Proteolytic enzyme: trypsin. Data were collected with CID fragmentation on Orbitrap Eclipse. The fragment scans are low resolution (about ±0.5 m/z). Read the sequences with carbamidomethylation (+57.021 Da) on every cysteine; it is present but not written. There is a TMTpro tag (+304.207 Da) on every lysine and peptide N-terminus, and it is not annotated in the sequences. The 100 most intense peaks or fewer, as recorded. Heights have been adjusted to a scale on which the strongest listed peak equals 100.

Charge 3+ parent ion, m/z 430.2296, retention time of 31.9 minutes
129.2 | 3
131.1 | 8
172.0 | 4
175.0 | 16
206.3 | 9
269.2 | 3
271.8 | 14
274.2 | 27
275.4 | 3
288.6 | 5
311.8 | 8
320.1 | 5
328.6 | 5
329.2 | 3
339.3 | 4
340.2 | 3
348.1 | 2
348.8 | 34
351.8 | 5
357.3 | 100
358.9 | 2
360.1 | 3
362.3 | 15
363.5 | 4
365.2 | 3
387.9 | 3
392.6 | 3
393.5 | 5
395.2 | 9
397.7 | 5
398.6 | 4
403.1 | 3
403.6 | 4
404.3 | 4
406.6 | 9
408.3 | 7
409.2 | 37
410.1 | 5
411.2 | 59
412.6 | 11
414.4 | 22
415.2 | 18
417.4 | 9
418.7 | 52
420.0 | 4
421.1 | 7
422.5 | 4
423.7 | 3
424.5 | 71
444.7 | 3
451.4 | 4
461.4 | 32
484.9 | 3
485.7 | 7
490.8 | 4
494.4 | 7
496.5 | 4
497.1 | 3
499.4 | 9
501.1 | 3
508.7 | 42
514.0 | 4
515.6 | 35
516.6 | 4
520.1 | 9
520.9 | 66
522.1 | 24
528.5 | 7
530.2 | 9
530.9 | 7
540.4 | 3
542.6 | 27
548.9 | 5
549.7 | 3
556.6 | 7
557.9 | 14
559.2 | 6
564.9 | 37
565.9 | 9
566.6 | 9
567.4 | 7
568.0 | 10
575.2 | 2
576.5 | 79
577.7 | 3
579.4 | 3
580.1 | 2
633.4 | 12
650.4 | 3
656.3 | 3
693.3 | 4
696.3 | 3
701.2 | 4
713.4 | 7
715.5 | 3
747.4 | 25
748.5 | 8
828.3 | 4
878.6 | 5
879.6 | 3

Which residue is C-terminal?
That is arginine (R).

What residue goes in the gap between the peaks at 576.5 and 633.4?
They sit 56.9 apart, and that matches glycine (G) (residue mass 57.0).

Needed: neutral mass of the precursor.
1287.667 Da, the result of (m/z minus 1.00728) times 3.

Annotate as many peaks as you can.
ion	m/z
y1	175.0
y2	274.2
y3	411.2
y3++	206.3
y4++	271.8
y5	656.3
y6	713.4
y6++	357.3
y7	828.3
b1	362.3
b2	461.4
b3	576.5
b4	633.4
b5	747.4
b7++	508.7
b8++	557.9
b7-H2O++	499.4
prec-H2O+++	424.5
b5 iso1	748.5

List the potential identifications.
GVDGNMHVR
Estimated confidence: high, 99%
Also possible: -

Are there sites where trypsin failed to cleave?
No site was missed.